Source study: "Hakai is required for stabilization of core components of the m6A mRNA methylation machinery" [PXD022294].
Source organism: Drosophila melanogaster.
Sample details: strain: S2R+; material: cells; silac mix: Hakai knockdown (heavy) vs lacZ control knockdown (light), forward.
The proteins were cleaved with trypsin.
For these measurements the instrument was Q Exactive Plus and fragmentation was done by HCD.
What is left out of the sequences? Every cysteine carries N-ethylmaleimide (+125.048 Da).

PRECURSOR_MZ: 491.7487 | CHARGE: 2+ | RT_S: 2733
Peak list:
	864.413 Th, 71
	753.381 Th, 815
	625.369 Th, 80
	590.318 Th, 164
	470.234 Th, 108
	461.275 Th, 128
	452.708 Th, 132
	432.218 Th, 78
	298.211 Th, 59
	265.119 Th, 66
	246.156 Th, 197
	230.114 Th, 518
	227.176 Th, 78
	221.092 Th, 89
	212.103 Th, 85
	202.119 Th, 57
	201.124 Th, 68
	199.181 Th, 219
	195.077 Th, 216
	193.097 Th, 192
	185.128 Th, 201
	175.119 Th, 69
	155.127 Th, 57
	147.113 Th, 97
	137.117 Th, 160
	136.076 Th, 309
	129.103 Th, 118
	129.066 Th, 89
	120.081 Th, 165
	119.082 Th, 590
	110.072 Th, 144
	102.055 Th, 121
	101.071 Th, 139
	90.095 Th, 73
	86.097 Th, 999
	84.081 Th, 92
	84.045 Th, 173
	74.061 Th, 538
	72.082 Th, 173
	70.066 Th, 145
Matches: {"TQYEYLR[Label:13C(6)15N(4)]": "99%"}
Molecular formula: C38[13C]6H65N7[15N]4O14; Calculated monoisotopic mass: 981.4795 Da; Error: +3.4 ppm; Share of listed intensity explained: 57%; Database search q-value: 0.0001; Taxon: Drosophila melanogaster; Order taken from the database: T1-Q2
Annotation: 185.128 y1, 298.211 y2, 461.275 y3, 590.318 y4, 753.381 y5, 230.114 b2, 864.413 y6-NH3, 432.218 y6-H2O^2, 212.103 b2-H2O, 74.061 a1, 202.119 a2, 84.045 imm(E-H2O), 86.097 imm(L/I), 101.071 imm(Q), 102.055 imm(E), 136.076 imm(Y)